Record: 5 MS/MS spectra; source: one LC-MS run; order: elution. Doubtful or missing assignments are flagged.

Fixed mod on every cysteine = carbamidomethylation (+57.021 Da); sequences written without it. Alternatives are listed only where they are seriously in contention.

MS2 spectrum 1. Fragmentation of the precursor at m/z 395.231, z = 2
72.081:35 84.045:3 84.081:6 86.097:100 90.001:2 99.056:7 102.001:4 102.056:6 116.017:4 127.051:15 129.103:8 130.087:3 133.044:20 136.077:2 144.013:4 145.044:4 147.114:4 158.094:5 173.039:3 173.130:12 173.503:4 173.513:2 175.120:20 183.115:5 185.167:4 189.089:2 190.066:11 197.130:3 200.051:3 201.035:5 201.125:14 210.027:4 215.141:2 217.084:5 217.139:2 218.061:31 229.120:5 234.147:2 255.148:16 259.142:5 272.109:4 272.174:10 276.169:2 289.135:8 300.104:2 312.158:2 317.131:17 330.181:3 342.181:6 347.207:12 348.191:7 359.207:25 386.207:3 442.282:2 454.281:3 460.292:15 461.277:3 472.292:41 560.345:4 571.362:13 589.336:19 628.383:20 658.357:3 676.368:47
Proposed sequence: ISEIATR (fairly confident)
Calculated mass: 788.4392 Da
Measured neutral mass: 788.447 Da
Assigned peaks:
y1	175.120
y2	276.169
y3	347.207
y4	460.292
y5	589.336
y6	676.368
b2	201.125
y1-NH3	158.094
y2-NH3	259.142
y3-NH3	330.181
y4-H2O	442.282
y6-H2O	658.357
b2-H2O	183.115
b3-H2O	312.158
a2	173.130
int. SE-CO	189.089
int. SE	217.084
immonium E-H2O	84.045
immonium L/I	86.097
immonium E	102.056

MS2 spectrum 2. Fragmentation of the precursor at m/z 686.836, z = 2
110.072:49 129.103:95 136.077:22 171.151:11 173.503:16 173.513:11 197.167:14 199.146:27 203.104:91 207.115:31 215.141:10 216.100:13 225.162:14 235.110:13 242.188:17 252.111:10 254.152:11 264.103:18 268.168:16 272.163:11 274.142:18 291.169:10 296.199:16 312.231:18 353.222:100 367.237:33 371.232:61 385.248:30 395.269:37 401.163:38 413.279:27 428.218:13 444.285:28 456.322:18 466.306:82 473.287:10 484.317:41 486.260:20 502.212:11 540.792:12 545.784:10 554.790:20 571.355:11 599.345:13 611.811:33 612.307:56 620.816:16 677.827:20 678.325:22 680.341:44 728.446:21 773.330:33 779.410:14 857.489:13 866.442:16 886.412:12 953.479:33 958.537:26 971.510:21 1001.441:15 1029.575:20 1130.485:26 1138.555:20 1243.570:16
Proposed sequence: AYGGASSVGGGAFSGK (fairly confident)
Calculated mass: 1371.6419 Da
Measured neutral mass: 1371.657 Da
Assigned peaks:
y3	291.169
y8	680.341
y9	779.410
y10	866.442
y11	953.479
y14	1138.555
b2	235.110
y1-H2O	129.103
y3-NH3	274.142
a2	207.115
prec-H2O^2	677.827
prec-NH3^2	678.325
immonium Y	136.077

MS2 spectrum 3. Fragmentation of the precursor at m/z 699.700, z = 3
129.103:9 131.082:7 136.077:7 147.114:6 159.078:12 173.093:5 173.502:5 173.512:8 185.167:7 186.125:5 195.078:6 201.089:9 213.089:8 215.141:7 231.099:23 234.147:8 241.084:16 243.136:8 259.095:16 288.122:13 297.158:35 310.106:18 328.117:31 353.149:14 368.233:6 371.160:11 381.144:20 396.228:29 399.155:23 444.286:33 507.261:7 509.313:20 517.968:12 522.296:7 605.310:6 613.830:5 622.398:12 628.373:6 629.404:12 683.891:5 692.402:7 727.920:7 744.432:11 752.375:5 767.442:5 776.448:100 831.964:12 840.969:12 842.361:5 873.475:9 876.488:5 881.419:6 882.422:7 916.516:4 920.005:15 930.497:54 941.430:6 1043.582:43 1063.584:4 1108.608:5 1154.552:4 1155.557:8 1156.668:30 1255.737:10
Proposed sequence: EESAEPAQVILGEDGKPLSK (confident)
Calculated mass: 2096.0637 Da
From protein: Aspartate--tRNA ligase, cytoplasmic (DPS1, P04802)
Position in protein: 12-31
Measured neutral mass: 2096.078 Da
Assigned peaks:
y1	147.114
y2	234.147
y4	444.286
y6	629.404
y7	744.432
y8	873.475
y9	930.497
y10	1043.582
y10^2	522.296
y11	1156.668
y12	1255.737
y12^2	628.373
y13^2	692.402
y14^2	727.920
y15^2	776.448
y16^2	840.969
y17^2	876.488
y18^2	920.005
b2	259.095
b8	842.361
b9	941.430
y1-H2O	129.103
y13-NH3^2	683.891
y15-H2O^2	767.442
y16-H2O^2	831.964
b2-H2O	241.084
b3-H2O	328.117
b4-H2O	399.155
a2	231.099
int. SA-CO	131.082
int. SA	159.078
int. AE-CO	173.093
int. GK	186.125
int. AE	201.089
int. ESA	288.122
int. PAQ	297.158
int. PAQV	396.228
int. PAQVI	509.313
int. PAQVIL	622.398

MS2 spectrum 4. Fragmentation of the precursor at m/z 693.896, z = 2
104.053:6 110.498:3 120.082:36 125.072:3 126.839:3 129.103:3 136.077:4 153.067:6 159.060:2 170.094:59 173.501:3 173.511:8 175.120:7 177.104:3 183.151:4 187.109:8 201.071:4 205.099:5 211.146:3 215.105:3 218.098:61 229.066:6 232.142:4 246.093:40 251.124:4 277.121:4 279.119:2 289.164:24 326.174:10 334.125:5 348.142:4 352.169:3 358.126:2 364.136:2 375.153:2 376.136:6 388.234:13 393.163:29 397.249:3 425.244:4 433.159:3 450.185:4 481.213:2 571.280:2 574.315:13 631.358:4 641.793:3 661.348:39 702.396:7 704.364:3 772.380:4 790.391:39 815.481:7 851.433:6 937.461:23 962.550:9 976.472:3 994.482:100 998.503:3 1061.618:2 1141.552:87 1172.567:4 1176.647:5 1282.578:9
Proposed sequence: PLDVFLAASNLAR (leaning)
Measured neutral mass: 1385.777 Da
Assigned peaks:
y1	175.120
y6	631.358
y7	702.396
y8	815.481
y9	962.550
y10	1061.618
y11	1176.647
b2	211.146
b3	326.174
b4	425.244
a2	183.151
a4	397.249
immonium F	120.082

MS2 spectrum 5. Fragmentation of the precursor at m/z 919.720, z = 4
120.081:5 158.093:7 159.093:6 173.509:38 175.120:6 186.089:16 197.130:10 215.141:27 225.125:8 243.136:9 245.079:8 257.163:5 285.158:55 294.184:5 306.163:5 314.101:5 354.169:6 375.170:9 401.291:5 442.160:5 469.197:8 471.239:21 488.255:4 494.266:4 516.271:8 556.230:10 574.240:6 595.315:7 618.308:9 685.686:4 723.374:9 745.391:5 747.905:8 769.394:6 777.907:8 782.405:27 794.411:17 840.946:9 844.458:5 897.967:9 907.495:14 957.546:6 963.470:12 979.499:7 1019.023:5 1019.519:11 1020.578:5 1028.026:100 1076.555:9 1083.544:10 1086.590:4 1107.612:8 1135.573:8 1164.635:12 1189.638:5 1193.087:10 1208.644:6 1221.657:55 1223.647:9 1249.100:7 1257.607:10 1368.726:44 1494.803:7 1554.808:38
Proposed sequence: TFQDGLKKEIEDSQPYNWGTIHELVNDDLLR as its M+2 isotope (confident)
Calculated mass: 3672.8060 Da
From protein: Prolyl 3,4-dihydroxylase TPA1 (TPA1, P40032)
Position in protein: 38-68
Measured neutral mass: 3674.851 Da (M+2 peak)
Assigned peaks:
y1	175.120
y3	401.291
y6	745.391
y7	844.458
y8	957.546
y9	1086.590
y10	1223.647
y13	1494.803
y13^2	747.905
y14^2	840.946
y15^2	897.967
y16^2	979.499
y17^2	1028.026
y17^3	685.686
y19^2	1135.573
y20^2	1193.087
y21^2	1257.607
y1-NH3	158.093
y17-H2O^2	1019.023
y17-NH3^2	1019.519
y18-NH3^2	1083.544
y21-NH3^2	1249.100
y26-NH3^2	1554.808
int. PYN	375.170
immonium F	120.081
immonium W	159.093

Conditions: Sample origin: Saccharomyces cerevisiae. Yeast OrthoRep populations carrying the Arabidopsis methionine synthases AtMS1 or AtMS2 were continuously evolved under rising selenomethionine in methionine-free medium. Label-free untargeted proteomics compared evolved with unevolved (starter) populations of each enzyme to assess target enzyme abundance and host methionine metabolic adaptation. Experimental condition: method: nano C18 LC, Orbitrap Fusion DDA, label-free. Proteins were cut into peptides with trypsin. Ions fragmented via HCD.